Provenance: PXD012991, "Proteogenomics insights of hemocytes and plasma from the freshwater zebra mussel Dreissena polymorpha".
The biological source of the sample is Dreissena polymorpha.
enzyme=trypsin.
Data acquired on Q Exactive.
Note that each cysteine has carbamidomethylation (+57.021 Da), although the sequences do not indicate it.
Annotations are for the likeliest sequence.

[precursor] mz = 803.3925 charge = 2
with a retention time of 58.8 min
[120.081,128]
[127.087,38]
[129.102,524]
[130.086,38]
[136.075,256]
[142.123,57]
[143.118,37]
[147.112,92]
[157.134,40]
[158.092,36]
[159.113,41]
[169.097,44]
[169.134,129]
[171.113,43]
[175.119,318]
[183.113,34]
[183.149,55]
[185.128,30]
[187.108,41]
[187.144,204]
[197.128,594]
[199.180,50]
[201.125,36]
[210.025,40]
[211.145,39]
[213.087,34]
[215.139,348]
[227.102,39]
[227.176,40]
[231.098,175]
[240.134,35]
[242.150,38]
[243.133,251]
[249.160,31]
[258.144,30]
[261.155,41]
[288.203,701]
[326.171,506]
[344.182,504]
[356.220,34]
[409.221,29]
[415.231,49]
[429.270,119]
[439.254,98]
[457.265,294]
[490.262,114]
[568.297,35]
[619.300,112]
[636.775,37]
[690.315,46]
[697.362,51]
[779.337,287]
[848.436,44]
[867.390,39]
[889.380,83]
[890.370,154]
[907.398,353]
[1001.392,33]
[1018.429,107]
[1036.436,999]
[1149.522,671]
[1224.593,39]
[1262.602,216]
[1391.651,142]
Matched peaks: 1036.436 is y8+; 288.203 is y2+; 1149.522 is y9+; 197.128 is b2-H2O+; 326.171 is b3-H2O+; 344.182 is b3+; 907.398 is y7+; 215.139 is b2+; 175.119 is y1+; 457.265 is b4+; 779.337 is y6+; 243.133 is int EL; 1262.602 is y10+; 187.144 is a2+; 231.098 is int TE; 890.370 is y7-NH3+; 1391.651 is y11+; 429.270 is a4+; 490.262 is y4+; 619.300 is y5+; 1018.429 is y8-H2O+; 439.254 is b4-H2O+; 889.380 is y7-H2O+; 199.180 is int LI-CO; 227.176 is int LI; 158.092 is y1-NH3+; 356.220 is int ELI; 213.087 is int TE-H2O
Interpretation: LTELIEQCESDLR
Posterior probability: 99%
Mods: only the fixed ones; Calculated monoisotopic mass: 1604.7716 Da; Precursor mass error: -0.7 ppm; Explained intensity: 76%; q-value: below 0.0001; Order taken from the database: L1-T2, S10-D11